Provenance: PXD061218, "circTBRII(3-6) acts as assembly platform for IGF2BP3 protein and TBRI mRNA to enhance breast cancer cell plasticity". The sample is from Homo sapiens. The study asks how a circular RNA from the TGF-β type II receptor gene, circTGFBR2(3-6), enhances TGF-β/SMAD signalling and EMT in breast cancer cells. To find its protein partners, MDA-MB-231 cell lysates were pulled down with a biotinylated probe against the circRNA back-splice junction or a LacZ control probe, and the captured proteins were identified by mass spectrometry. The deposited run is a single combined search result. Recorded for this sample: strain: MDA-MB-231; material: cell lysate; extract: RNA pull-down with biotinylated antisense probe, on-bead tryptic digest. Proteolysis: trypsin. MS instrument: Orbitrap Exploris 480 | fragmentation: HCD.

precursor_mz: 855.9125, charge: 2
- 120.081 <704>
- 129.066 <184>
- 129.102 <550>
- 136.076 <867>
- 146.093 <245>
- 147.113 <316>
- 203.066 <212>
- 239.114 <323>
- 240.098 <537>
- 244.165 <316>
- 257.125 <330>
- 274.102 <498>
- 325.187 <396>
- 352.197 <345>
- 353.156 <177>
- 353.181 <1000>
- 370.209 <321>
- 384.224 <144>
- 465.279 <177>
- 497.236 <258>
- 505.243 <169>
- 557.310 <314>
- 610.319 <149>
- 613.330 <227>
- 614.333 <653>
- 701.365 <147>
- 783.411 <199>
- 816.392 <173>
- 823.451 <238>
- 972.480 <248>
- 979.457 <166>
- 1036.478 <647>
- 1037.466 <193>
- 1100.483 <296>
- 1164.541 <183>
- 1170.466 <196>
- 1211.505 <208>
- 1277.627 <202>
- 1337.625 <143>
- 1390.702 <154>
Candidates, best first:
  QQLLQGYDM(ox)LM(ox)NPK	very likely, 90%
Mods: oxidation on M9 and oxidation on M11
Calculated mass: 1709.8117 Da
Share of listed intensity explained: 58%
Backbone bonds with an ion: 6 of 13
Protein: Protein arginine methyltransferase NDUFAF7, mitochondrial (NDUFAF7, Q7L592)
Location: 383-396
Taxon: Homo sapiens
Measured neutral mass: 1709.810 Da
Peak assignments: 147.113 (y1) | 244.165 (y2) | 505.243 (y4) | 1100.483 (y9) | 257.125 (b2) | 370.209 (b3) | 129.102 (y1-18) | 701.365 (y6-64) | 816.392 (y7-64) | 979.457 (y8-64) | 1036.478 (y9-64) | 1164.541 (y10-64) | 1211.505 (y10-17) | 1277.627 (y11-64) | 1390.702 (y12-64) | 239.114 (b2-18) | 240.098 (b2-17) | 352.197 (b3-18) | 353.181 (b3-17) | 465.279 (b4-18) | 136.076 (Y immonium)